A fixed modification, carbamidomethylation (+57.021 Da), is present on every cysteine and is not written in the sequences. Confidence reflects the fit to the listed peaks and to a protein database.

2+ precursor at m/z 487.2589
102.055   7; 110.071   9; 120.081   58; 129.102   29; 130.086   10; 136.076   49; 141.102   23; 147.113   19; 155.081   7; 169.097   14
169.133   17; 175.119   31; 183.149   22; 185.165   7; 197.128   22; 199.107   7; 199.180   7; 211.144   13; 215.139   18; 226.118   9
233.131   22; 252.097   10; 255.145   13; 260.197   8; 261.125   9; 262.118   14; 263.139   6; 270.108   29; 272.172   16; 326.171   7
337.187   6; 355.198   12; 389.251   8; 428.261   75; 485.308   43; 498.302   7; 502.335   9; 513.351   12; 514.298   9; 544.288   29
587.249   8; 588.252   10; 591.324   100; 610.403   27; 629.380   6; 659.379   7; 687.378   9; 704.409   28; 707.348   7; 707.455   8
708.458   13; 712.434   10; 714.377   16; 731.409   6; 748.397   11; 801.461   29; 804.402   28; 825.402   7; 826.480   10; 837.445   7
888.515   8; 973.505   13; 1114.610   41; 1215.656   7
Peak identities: y1 = 175.119, y2 = 272.172, y4 = 428.261, y5 = 591.324, y6 = 704.409, y7 = 801.461, b3 = 270.108, y2-NH3 = 255.145, y6-NH3 = 687.378, b3-H2O = 252.097, p = 973.505, imm(Y) = 136.076
Peptide: DGPLYGVPR (confidence 99%)
PTMs: none; Calculated mass: 972.5029 Da; Bond coverage: 6 of 8; Protein: Heterotrimeric G protein beta 1 subunit (C5MTW1); Residues: 49-57; Observed mass: 972.503 Da; Order not shown by the fragments: D1-G2, G6-V7

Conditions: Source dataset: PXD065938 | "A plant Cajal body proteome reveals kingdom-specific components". In terms of species, the sample is from Nicotiana benthamiana. Experimental condition: material: leaf nuclear fractions and isolated Cajal bodies; extract: fluorescence-activated sorted nuclei and particles, crosslink reversed; method: label-free, Orbitrap Exploris 480, top20 HCD; pooled peak list. Proteins were digested with trypsin. Multiply charged fragments may be listed at their singly charged m/z, since the data were charge-deconvoluted.